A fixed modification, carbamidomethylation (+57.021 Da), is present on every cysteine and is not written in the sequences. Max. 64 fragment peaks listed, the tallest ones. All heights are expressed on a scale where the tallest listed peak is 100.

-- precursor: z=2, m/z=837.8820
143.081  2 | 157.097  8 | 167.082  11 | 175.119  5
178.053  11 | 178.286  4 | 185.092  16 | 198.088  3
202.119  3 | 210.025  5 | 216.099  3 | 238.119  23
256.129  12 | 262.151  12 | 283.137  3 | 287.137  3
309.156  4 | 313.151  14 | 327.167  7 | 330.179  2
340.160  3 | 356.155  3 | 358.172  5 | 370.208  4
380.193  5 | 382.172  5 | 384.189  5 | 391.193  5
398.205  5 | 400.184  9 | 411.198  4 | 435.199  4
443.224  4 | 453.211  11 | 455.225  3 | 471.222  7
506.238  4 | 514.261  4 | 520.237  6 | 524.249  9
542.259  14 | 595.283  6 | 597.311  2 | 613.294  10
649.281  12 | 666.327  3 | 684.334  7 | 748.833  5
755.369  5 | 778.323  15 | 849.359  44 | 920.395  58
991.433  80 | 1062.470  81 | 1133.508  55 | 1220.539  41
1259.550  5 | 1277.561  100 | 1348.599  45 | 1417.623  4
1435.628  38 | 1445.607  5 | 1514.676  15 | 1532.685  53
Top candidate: AAPSAGSAAAAAEEEESR
Conf.: 99%
Could also be: -
Modifications: none
Molecular formula: C66H107N21O30
Monoisotopic mass: 1673.7493 Da
Precursor mass error: +0.1 ppm
Intensity explained: 91%
Protein: U3 small nucleolar RNA-associated protein 18 homolog (Utp18, Q5SSI6)
Location: 48-65
Organism: Mus musculus
Precursor neutral mass: 1673.749 Da
Fragment assignments: 143.081: b2 | 157.097: int(PS-28) | 167.082: int(PS-18) | 175.119: y1 | 185.092: int(PS) | 198.088: int(SAG-18) | 216.099: int(SAG) | 238.119: int(APS-18) | 256.129: int(APS) | 262.151: y2 | 287.137: int(AGSA) | 309.156: b4-18 | 313.151: int(PSAG) | 327.167: b4 | 370.208: a5 | 380.193: b5-18 | 391.193: y3 | 398.205: b5 | 400.184: int(PSAGS) | 455.225: b6 | 471.222: int(PSAGSA) | 514.261: a7 | 520.237: y4 | 524.249: b7-18 | 542.259: b7 | 595.283: b8-18 | 613.294: b8 | 649.281: y5 | 666.327: b9-18 | 684.334: b9 | 755.369: b10 | 778.323: y6 | 849.359: y7 | 920.395: y8 | 991.433: y9 | 1062.470: y10 | 1133.508: y11 | 1220.539: y12 | 1259.550: y13-18 | 1277.561: y13 | 1348.599: y14 | 1417.623: y15-18 | 1435.628: y15 | 1514.676: y16-18 | 1532.685: y16

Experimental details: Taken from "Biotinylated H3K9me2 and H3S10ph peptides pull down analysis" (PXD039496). Material from Mus musculus was analysed. Sample details: strain: EGFP-SSC cell line; material: spermatogonial stem cell lysate; time: 48 h differentiation co-culture; extract: biotin-streptavidin peptide pull-down, on-bead digest. The digestion used trypsin. For these measurements the instrument was Orbitrap Fusion Lumos. These are deconvoluted peaks, so an ion of higher charge, the precursor included, can appear at its 1+ m/z.